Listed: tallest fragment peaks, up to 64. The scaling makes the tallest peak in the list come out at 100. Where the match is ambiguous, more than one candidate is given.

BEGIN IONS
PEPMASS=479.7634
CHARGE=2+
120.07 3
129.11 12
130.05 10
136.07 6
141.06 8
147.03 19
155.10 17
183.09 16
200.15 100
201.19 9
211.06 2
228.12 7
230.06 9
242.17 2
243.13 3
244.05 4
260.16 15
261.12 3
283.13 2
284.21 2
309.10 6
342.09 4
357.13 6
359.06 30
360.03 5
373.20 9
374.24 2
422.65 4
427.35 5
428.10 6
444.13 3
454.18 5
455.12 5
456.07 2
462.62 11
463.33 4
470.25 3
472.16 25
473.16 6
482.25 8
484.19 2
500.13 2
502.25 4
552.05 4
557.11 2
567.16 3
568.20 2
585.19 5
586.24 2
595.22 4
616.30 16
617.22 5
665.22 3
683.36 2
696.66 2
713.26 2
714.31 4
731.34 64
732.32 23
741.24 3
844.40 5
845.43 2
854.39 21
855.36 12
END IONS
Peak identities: y1 at 147.03 | y2 at 260.16 | y3 at 373.20 | y6 at 731.34 | y7 at 844.40 | b2 at 228.12 | b3 at 357.13 | b4 at 472.16 | b5 at 586.24 | y1-H2O at 129.11 | y2-H2O at 242.17 | y2-NH3 at 243.13 | y4-NH3 at 470.25 | y6-H2O at 713.26 | y6-NH3 at 714.31 | b2-NH3 at 211.06 | b4-H2O at 454.18 | b4-NH3 at 455.12 | a2 at 200.15 | a4 at 444.13 | y3 isotope at 374.24 | b4-NH3 isotope at 456.07 | b4 isotope at 473.16 | y6 isotope at 732.32 | y7 isotope at 845.43
Likeliest peptide: NIEN[+0.9840]NLLK
How sure: fairly confident, 85%
Not ruled out: NIENN[+0.9840]LLK [doubtful, 15%]
The site of the modification is ambiguous.
Monoisotopic mass: 957.5131 Da
Backbone bonds with an ion: 7 of 7
Measured neutral mass: 957.512 Da

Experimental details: The sample is from Plasmodium berghei anka. Experimental condition: strain: ANKA. Low-resolution MS/MS; allow 0.5 m/z on fragment masses.